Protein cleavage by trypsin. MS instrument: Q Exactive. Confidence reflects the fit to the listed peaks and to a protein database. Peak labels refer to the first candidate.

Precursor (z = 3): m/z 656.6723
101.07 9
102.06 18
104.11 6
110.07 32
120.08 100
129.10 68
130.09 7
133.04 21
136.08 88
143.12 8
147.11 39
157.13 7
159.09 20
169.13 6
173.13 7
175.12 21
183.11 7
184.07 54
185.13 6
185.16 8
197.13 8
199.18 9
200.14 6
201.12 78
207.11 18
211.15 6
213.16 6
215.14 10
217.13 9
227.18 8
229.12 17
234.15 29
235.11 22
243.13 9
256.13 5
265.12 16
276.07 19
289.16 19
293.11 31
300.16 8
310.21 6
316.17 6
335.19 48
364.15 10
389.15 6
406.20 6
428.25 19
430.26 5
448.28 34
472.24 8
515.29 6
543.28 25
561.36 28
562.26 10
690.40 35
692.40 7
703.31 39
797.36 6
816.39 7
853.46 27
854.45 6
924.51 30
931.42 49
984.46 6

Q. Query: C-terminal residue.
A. Lysine, written K.

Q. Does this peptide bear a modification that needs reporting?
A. Yes; carbamidomethylation on C7.

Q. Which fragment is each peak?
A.
ion	m/z
imm E	102.06
y1-H2O	129.10
y1-NH3	130.09
imm C(cam)	133.04
imm Y	136.08
y1	147.11
internal AL-CO	157.13
y3-H2O 2+	159.09
internal AL	185.13
internal LT-H2O	197.13
internal IL-CO	199.18
a2	201.12
internal AY-CO	207.11
internal LT	215.14
internal IL	227.18
b2	229.12
y2	234.15
internal AY	235.11
internal EI	243.13
internal YE-CO	265.12
internal C(cam)D	276.07
internal YE	293.11
internal DAL	300.16
y3	335.19
internal AYE	364.15
internal LC(cam)D	389.15
internal YEI	406.20
internal IKDA	428.25
y4-H2O	430.26
y4	448.28
b4	472.24
b5	543.28
y5	561.36
y6	690.40
b7	816.39
y7	853.46
y8	924.51
b8	931.42

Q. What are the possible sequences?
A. DIKDALC(cam)DLAYEILTSK
Confidence: confident